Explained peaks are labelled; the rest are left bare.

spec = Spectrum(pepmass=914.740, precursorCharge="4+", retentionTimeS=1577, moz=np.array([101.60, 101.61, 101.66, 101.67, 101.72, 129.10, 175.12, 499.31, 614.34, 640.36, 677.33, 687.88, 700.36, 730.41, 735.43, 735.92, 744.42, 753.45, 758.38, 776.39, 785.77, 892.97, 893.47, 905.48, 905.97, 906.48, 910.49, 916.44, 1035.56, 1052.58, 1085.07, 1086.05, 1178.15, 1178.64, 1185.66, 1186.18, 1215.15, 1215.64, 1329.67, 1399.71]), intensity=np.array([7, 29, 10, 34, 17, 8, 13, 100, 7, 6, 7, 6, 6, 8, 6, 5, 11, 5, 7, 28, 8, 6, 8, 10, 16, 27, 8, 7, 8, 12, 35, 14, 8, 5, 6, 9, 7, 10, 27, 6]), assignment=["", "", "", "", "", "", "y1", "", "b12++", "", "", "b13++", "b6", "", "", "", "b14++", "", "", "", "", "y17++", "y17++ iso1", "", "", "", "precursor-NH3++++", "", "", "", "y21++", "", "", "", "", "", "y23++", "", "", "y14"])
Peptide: RIEAETKTAGGLFLPDTAKEKPQEAEVISVGTGGR
ID confidence: low
Close rivals: none close
Observed mass: 3654.931 Da

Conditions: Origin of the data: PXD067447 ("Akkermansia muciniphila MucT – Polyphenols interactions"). The sample analysed here came from Akkermansia muciniphila ATCC BAA-835. Conditions of this sample: strain: MucT (ATCC BAA-835); material: cells; medium: basal medium; treatment: vehicle control; time: 12 h. The proteins had been digested by trypsin. Mass spectrometer: Orbitrap Exploris 480. Fragmentation method: HCD.